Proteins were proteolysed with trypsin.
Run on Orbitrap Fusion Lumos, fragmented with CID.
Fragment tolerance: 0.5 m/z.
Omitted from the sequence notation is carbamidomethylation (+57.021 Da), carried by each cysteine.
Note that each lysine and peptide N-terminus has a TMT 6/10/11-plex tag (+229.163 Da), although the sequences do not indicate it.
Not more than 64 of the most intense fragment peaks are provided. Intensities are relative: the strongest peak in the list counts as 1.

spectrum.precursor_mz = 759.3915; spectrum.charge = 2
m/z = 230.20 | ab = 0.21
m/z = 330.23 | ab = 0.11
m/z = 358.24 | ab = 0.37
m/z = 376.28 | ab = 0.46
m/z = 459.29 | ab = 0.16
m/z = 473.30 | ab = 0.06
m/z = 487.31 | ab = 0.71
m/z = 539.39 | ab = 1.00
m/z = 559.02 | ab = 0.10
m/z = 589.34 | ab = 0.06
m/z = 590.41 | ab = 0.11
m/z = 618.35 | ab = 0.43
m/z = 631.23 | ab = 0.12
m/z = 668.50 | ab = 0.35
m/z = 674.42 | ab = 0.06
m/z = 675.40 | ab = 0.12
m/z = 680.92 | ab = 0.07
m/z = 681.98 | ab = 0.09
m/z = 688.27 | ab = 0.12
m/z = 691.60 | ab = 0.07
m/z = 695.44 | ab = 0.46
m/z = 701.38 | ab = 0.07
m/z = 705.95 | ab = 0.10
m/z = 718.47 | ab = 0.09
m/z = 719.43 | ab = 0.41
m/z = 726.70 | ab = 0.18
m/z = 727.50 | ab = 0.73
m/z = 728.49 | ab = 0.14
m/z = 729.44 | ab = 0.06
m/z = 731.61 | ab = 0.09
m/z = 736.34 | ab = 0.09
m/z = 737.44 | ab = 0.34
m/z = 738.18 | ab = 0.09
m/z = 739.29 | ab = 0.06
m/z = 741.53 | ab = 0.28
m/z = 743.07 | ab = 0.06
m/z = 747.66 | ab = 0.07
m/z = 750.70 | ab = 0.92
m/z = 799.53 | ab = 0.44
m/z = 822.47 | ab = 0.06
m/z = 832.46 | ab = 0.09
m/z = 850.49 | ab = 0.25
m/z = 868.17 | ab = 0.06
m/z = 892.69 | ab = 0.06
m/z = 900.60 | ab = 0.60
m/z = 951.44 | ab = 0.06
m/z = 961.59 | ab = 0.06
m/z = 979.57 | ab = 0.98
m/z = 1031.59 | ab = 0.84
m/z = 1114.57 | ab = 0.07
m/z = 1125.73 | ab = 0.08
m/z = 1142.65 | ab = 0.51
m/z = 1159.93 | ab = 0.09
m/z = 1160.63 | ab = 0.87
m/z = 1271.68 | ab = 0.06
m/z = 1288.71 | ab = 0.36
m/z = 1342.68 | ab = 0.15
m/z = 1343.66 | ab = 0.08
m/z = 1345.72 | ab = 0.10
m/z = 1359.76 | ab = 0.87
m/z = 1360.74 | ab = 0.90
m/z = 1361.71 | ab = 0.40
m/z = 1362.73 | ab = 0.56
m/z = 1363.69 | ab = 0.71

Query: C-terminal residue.
Lysine, symbol K.

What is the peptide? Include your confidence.
QEMTMEYK
Certainty: very strong

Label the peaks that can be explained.
539.39 is y2 | 979.57 is b6 | 750.70 is p-H2O^2 | 1160.63 is y7 | 1031.59 is y6 | 487.31 is b2 | 900.60 is y5 | 1142.65 is b7 | 376.28 is y1 | 799.53 is y4 | 618.35 is b3 | 719.43 is b4 | 358.24 is b1 | 668.50 is y3 | 850.49 is b5 | 459.29 is a2 | 330.23 is a1 | 590.41 is a3 | 832.46 is b5-H2O | 1114.57 is a7 | 701.38 is b4-H2O | 951.44 is a6 | 822.47 is a5 | 961.59 is b6-H2O

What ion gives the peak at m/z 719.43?
The ion b4 accounts for m/z 719.43: the first 4 residues (QEMT), charge 1+.